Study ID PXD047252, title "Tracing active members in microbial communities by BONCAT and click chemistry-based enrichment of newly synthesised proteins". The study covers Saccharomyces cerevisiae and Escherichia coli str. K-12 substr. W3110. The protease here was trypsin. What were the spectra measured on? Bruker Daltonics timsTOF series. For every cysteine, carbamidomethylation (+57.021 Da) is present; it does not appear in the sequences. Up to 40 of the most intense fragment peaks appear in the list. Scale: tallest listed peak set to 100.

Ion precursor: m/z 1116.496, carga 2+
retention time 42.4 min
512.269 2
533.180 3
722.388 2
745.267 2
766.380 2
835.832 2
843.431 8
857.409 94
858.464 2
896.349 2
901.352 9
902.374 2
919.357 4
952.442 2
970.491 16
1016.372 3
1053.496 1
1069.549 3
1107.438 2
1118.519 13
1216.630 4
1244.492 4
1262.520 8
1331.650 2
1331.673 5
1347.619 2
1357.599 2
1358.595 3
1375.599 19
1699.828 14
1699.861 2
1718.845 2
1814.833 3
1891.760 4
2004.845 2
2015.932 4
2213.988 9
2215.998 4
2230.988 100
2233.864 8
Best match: DTNSDPDGVDFVIPGNDDAIR
Probability: 90%
Also possible: none
PTMs: none
Elemental formula: C93H142N26O38
Calculated monoisotopic mass: 2230.9978 Da
Explained intensity: 51%
Bonds covered: 9 of 20
Source protein: Small ribosomal subunit protein uS2 (rpsB, P0A7V2)
Organism: Escherichia coli
Peptide ends: one end was not made by the enzyme
Assigned peaks:
b5	533.180
b7	745.267
y8	857.409
b9	901.352
y9	970.491
b10	1016.372
y10	1069.549
y11	1216.630
b12-H2O	1244.492
b12	1262.520
y12	1331.650
b13-H2O	1357.599
b13-NH3	1358.595
b13	1375.599
y16	1699.828
y17	1814.833
y19	2015.932